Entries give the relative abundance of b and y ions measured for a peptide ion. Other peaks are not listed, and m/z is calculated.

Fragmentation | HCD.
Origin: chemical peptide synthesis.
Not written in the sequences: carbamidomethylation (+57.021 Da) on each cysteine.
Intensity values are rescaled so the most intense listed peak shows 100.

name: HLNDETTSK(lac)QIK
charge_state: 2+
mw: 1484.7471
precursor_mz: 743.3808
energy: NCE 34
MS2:
mz 147.113 abund 18 [y1]
mz 251.150 abund 100 [b2]
mz 260.197 abund 16 [y2]
mz 365.193 abund 5 [b3]
mz 388.255 abund 12 [y3]
mz 480.220 abund 15 [b4]
mz 588.372 abund 13 [y4]
mz 609.263 abund 11 [b5]
mz 613.786 abund 1 [b10++]
mz 618.309 abund 2 [y10++]
mz 670.328 abund 1 [b11++]
mz 675.404 abund 15 [y5]
mz 710.310 abund 7 [b6]
mz 776.451 abund 13 [y6]
mz 811.358 abund 10 [b7]
mz 877.499 abund 19 [y7]
mz 898.390 abund 13 [b8]
mz 1006.542 abund 16 [y8]
mz 1098.506 abund 14 [b9]
mz 1121.568 abund 21 [y9]
mz 1226.565 abund 22 [b10]
mz 1235.611 abund 88 [y10]
mz 1339.649 abund 7 [b11]
mz 1348.695 abund 33 [y11]

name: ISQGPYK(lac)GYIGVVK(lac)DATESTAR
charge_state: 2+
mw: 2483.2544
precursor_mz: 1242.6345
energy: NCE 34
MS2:
mz 175.119 abund 27 [y1]
mz 201.123 abund 8 [b2]
mz 246.156 abund 5 [y2]
mz 347.204 abund 3 [y3]
mz 386.203 abund 7 [b4]
mz 434.236 abund 20 [y4]
mz 563.278 abund 6 [y5]
mz 646.320 abund 6 [b6]
mz 664.326 abund 7 [y6]
mz 735.363 abund 40 [y7]
mz 846.436 abund 4 [b7]
mz 850.390 abund 20 [y8]
mz 1050.506 abund 30 [y9]
mz 1066.520 abund 5 [b9]
mz 1142.576 abund 5 [y20++]
mz 1149.575 abund 41 [y10]
mz 1179.604 abund 4 [b10]
mz 1248.643 abund 10 [y11]
mz 1305.664 abund 100 [y12]
mz 1418.749 abund 38 [y13]
mz 1581.812 abund 19 [y14]
mz 1638.833 abund 82 [y15]
mz 1838.949 abund 14 [y16]

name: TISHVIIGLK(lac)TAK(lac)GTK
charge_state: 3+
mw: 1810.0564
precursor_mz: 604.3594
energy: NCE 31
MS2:
mz 147.113 abund 41 [y1]
mz 215.139 abund 18 [b2]
mz 248.160 abund 15 [y2]
mz 253.153 abund 2 [y4++]
mz 288.671 abund 1 [y5++]
mz 302.171 abund 17 [b3]
mz 305.182 abund 22 [y3]
mz 339.195 abund 11 [y6++]
mz 382.737 abund 2 [b7++]
mz 439.230 abund 47 [b4]
mz 495.795 abund 7 [y8++]
mz 505.298 abund 44 [y4]
mz 538.298 abund 40 [b5]
mz 576.335 abund 31 [y5]
mz 637.390 abund 1 [y11++]
mz 651.382 abund 38 [b6]
mz 677.383 abund 100 [y6]
mz 764.466 abund 17 [b7]
mz 798.970 abund 4 [y14++]
mz 821.488 abund 39 [b8]
mz 877.499 abund 29 [y7]
mz 934.572 abund 14 [b9]
mz 1047.604 abund 14 [y9]
mz 1134.688 abund 2 [b10]

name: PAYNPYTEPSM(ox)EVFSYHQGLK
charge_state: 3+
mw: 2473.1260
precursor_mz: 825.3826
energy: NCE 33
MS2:
mz 147.113 abund 23 [y1]
mz 169.097 abund 63 [b2]
mz 260.197 abund 4 [y2]
mz 317.218 abund 17 [y3]
mz 332.160 abund 36 [b3]
mz 416.719 abund 3 [y7++]
mz 445.277 abund 25 [y4]
mz 446.203 abund 59 [b4]
mz 490.253 abund 7 [y8++]
mz 539.788 abund 3 [y9++]
mz 543.256 abund 14 [b5]
mz 582.336 abund 35 [y5]
mz 604.309 abund 3 [y10++]
mz 677.827 abund 6 [y11++]
mz 706.320 abund 10 [b6]
mz 745.399 abund 24 [y6]
mz 769.869 abund 29 [y13++]
mz 807.367 abund 12 [b7]
mz 832.431 abund 58 [y7]
mz 936.410 abund 34 [b8]
mz 979.500 abund 100 [y8]
mz 1014.972 abund 13 [y17++]
mz 1078.568 abund 31 [y9]
mz 1120.495 abund 6 [b10]
mz 1207.611 abund 27 [y10]
mz 1354.646 abund 5 [y11]
mz 1396.573 abund 5 [b12]
mz 1441.678 abund 7 [y12]
mz 1538.731 abund 24 [y13]

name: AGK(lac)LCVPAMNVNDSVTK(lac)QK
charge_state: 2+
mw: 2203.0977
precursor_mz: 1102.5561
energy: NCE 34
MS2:
mz 329.182 abund 86 [b3]
mz 442.266 abund 23 [b4]
mz 475.287 abund 6 [y3]
mz 576.335 abund 23 [y4]
mz 752.377 abund 6 [y13++]
mz 762.436 abund 21 [y6]
mz 991.505 abund 17 [y8]
mz 1090.574 abund 9 [y9]
mz 1204.617 abund 15 [y10]
mz 1327.650 abund 8 [b12]
mz 1335.657 abund 9 [y11]
mz 1406.694 abund 8 [y12]
mz 1503.747 abund 100 [y13]
mz 1602.816 abund 14 [y14]

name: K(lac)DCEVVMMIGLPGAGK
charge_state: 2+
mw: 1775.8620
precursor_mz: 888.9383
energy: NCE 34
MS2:
mz 147.113 abund 2 [y1]
mz 204.134 abund 6 [y2]
mz 275.171 abund 6 [y3]
mz 316.150 abund 19 [b2]
mz 332.193 abund 6 [y4]
mz 429.246 abund 100 [y5]
mz 542.330 abund 6 [y6]
mz 599.351 abund 19 [y7]
mz 712.435 abund 10 [y8]
mz 843.476 abund 10 [y9]
mz 974.516 abund 13 [y10]
mz 1073.585 abund 11 [y11]
mz 1172.653 abund 5 [y12]

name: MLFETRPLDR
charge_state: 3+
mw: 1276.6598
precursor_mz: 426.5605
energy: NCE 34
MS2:
mz 175.119 abund 73 [y1]
mz 245.132 abund 8 [b2]
mz 290.146 abund 4 [y2]
mz 379.219 abund 60 [y6++]
mz 403.230 abund 3 [y3]
mz 443.741 abund 17 [y7++]
mz 500.283 abund 46 [y4]
mz 517.275 abund 100 [y8++]
mz 573.817 abund 62 [y9++]

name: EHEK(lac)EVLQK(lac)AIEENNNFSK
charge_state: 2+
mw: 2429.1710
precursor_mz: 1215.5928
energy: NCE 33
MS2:
mz 147.113 abund 29 [y1]
mz 234.145 abund 21 [y2]
mz 267.109 abund 100 [b2]
mz 381.213 abund 24 [y3]
mz 396.151 abund 51 [b3]
mz 495.256 abund 26 [y4]
mz 596.267 abund 44 [b4]
mz 723.342 abund 18 [y6]
mz 725.310 abund 31 [b5]
mz 824.378 abund 32 [b6]
mz 937.463 abund 25 [b7]

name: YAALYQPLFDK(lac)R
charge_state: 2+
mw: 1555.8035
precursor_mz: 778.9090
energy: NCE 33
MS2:
mz 175.119 abund 9 [y1]
mz 235.108 abund 46 [b2]
mz 306.145 abund 58 [b3]
mz 375.235 abund 44 [y2]
mz 419.229 abund 10 [b4]
mz 424.237 abund 2 [y6++]
mz 490.262 abund 5 [y3]
mz 582.292 abund 2 [b5]
mz 637.330 abund 5 [y4]
mz 750.414 abund 3 [y5]
mz 847.467 abund 100 [y6]
mz 975.526 abund 21 [y7]
mz 1138.589 abund 45 [y8]
mz 1251.673 abund 10 [y9]
mz 1322.710 abund 8 [y10]
mz 1393.747 abund 1 [y11]

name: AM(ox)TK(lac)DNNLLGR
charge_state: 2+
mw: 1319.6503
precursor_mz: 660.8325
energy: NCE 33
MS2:
mz 175.119 abund 9 [y1]
mz 219.080 abund 24 [b2]
mz 232.140 abund 44 [y2]
mz 320.127 abund 8 [b3]
mz 345.224 abund 26 [y3]
mz 458.309 abund 12 [y4]
mz 501.272 abund 4 [y8++]
mz 520.244 abund 2 [b4]
mz 551.796 abund 5 [y9++]
mz 572.352 abund 11 [y5]
mz 625.314 abund 2 [y10++]
mz 635.271 abund 1 [b5]
mz 686.394 abund 35 [y6]
mz 801.421 abund 75 [y7]
mz 863.356 abund 1 [b7]
mz 976.440 abund 2 [b8]
mz 1001.537 abund 46 [y8]
mz 1102.585 abund 100 [y9]

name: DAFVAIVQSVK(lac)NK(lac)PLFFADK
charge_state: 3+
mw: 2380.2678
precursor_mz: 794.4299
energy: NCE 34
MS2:
mz 147.113 abund 7 [y1]
mz 187.071 abund 24 [b2]
mz 262.140 abund 15 [y2]
mz 333.177 abund 21 [y3]
mz 334.140 abund 60 [b3]
mz 419.229 abund 3 [y7++]
mz 433.208 abund 26 [b4]
mz 480.245 abund 30 [y4]
mz 504.245 abund 34 [b5]
mz 576.308 abund 5 [y9++]
mz 617.329 abund 15 [b6]
mz 627.314 abund 25 [y5]
mz 676.366 abund 2 [y10++]
mz 716.398 abund 5 [b7]
mz 740.398 abund 6 [y6]
mz 837.451 abund 100 [y7]
mz 931.488 abund 2 [b9]
mz 1037.567 abund 16 [y8]
mz 1060.575 abund 1 [b18++]
mz 1151.609 abund 26 [y9]
mz 1351.726 abund 24 [y10]
mz 1450.794 abund 6 [y11]
mz 1537.826 abund 12 [y12]
mz 1665.885 abund 2 [y13]

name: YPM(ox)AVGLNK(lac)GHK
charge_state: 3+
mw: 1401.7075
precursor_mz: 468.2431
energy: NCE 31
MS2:
mz 147.113 abund 67 [y1]
mz 261.123 abund 39 [b2]
mz 271.158 abund 17 [y4++]
mz 284.172 abund 28 [y2]
mz 328.180 abund 20 [y5++]
mz 341.193 abund 86 [y3]
mz 408.159 abund 15 [b3]
mz 413.233 abund 31 [y7++]
mz 462.767 abund 17 [y8++]
mz 498.285 abund 44 [y9++]
mz 531.768 abund 2 [b9++]
mz 541.309 abund 92 [y4]
mz 560.279 abund 17 [b10++]
mz 571.803 abund 44 [y10++]
mz 578.264 abund 14 [b5]
mz 620.329 abund 99 [y11++]
mz 628.808 abund 5 [b11++]
mz 635.286 abund 63 [b6]
mz 655.352 abund 100 [y5]
mz 768.436 abund 8 [y6]
mz 825.458 abund 70 [y7]
mz 862.413 abund 1 [b8]
mz 924.526 abund 16 [y8]
mz 995.563 abund 22 [y9]

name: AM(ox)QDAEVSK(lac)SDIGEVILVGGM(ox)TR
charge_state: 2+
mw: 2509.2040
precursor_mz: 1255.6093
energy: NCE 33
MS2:
mz 175.119 abund 18 [y1]
mz 219.080 abund 18 [b2]
mz 276.167 abund 9 [y2]
mz 462.165 abund 24 [b4]
mz 533.202 abund 10 [b5]
mz 537.245 abund 100 [y5]
mz 636.313 abund 36 [y6]
mz 662.245 abund 20 [b6]
mz 749.397 abund 43 [y7]
mz 761.313 abund 12 [b7]
mz 862.482 abund 24 [y8]
mz 961.550 abund 16 [y9]
mz 1147.614 abund 42 [y11]
mz 1260.698 abund 16 [y12]
mz 1375.725 abund 12 [y13]
mz 1462.757 abund 34 [y14]
mz 1662.873 abund 15 [y15]
mz 1749.905 abund 37 [y16]
mz 1848.974 abund 14 [y17]

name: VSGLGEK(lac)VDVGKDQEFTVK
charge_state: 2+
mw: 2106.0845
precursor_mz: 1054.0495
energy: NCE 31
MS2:
mz 147.113 abund 46 [y1]
mz 187.108 abund 15 [b2]
mz 244.129 abund 50 [b3]
mz 246.181 abund 58 [y2]
mz 347.229 abund 48 [y3]
mz 357.213 abund 17 [b4]
mz 414.235 abund 8 [b5]
mz 494.297 abund 69 [y4]
mz 526.275 abund 9 [y9++]
mz 557.293 abund 14 [b11++]
mz 623.340 abund 25 [y5]
mz 678.854 abund 9 [b13++]
mz 743.393 abund 73 [b7]
mz 751.398 abund 57 [y6]
mz 782.914 abund 33 [y13++]
mz 807.404 abund 6 [b15++]
mz 842.462 abund 56 [b8]
mz 847.436 abund 18 [y14++]
mz 866.425 abund 39 [y7]
mz 875.947 abund 80 [y15++]
mz 880.939 abund 8 [b16++]
mz 932.489 abund 46 [y16++]
mz 957.489 abund 41 [b9]
mz 960.999 abund 76 [y17++]
mz 980.997 abund 4 [b18++]
mz 994.520 abund 15 [y8]
mz 1004.515 abund 44 [y18++]
mz 1051.542 abund 89 [y9]
mz 1056.557 abund 18 [b10]
mz 1113.579 abund 7 [b11]
mz 1150.610 abund 98 [y10]
mz 1265.637 abund 100 [y11]
mz 1356.701 abund 13 [b13]
mz 1364.706 abund 79 [y12]
mz 1484.759 abund 2 [b14]
mz 1564.822 abund 25 [y13]
mz 1613.802 abund 4 [b15]
mz 1693.864 abund 5 [y14]
mz 1750.886 abund 4 [y15]
mz 1863.970 abund 5 [y16]